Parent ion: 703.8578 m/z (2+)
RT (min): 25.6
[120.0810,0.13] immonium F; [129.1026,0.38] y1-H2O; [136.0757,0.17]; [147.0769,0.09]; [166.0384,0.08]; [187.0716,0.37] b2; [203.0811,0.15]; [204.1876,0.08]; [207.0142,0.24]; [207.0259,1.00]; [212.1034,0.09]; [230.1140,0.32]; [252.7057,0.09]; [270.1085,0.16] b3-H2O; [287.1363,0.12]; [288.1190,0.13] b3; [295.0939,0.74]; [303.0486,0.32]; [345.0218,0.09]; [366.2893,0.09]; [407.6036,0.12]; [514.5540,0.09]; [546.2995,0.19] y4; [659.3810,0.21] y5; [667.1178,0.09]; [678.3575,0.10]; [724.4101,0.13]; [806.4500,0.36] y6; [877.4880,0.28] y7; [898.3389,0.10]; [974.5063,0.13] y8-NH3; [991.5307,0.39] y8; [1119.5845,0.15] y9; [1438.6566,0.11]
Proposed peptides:
1. GETQNAFLNERK 0.99
Mods: none | Theoretical neutral mass: 1405.6950 Da | Error: +4.3 ppm | Explained intensity: 39% | Bonds covered: 7 of 11 | Protein match: Secretogranin-1 (CHGB, P05060) | Position in protein: 192-203 | Species: Homo sapiens | Order not shown by the fragments: G1-E2, N9-K12

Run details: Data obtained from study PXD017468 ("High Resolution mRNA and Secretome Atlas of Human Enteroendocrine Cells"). Sample origin: Homo sapiens. Conditioned medium collected 24 h after 10 µM forskolin stimulation; 10 kDa filtrate peptides desalted by C18 and SCX STAGE tips; nano-LC on Poroshell C18 (95 min gradient), Orbitrap HF-X, data-dependent top-15 HCD. The sample: material: organoid conditioned medium; treatment: forskolin; dose: 10 µM; time: 24 h secretion after 5 days differentiation; extract: 10 kDa filtrate, endogenous peptides. The enzyme used for digestion was trypsin. Tandem mass spectra were obtained by HCD.